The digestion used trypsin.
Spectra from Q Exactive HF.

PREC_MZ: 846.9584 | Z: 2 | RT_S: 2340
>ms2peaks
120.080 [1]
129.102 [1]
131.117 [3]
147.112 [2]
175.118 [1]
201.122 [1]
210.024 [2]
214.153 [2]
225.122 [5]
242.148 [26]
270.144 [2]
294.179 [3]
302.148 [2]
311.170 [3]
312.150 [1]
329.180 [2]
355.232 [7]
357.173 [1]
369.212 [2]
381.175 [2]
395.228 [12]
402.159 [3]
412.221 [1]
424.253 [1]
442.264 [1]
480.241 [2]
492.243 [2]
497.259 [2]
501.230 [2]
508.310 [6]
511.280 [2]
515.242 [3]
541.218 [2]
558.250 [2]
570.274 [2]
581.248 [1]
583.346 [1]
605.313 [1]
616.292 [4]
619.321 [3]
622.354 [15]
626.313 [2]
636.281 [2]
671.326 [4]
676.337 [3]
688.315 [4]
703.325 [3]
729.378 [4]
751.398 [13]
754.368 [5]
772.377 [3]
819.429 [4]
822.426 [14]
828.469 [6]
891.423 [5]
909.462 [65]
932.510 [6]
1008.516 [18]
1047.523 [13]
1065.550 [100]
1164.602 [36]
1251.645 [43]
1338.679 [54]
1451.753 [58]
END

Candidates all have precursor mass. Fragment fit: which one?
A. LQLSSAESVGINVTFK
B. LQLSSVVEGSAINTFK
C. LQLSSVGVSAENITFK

It is C, LQLSSVGVSAENITFK. How many b and y ions does each candidate match? 10 for A, 11 for B and 15 for C.

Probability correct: 99%
Peak assignments: F immonium at 120.080; y1-H2O at 129.102; y1 at 147.112; internal LS at 201.122; a2 at 214.153; b2-NH3 at 225.122; b2 at 242.148; y2 at 294.179; internal QLS-H2O at 311.170; internal QLS at 329.180; b3 at 355.232; internal ENI at 357.173; y3 at 395.228; internal SAEN at 402.159; b4-H2O at 424.253; b4 at 442.264; y4 at 508.310; b5-H2O at 511.280; y5 at 622.354; y6 at 751.398; y7 at 822.426; y8 at 909.462; y9 at 1008.516; y10 at 1065.550; y11 at 1164.602; y12 at 1251.645; y13 at 1338.679; y14 at 1451.753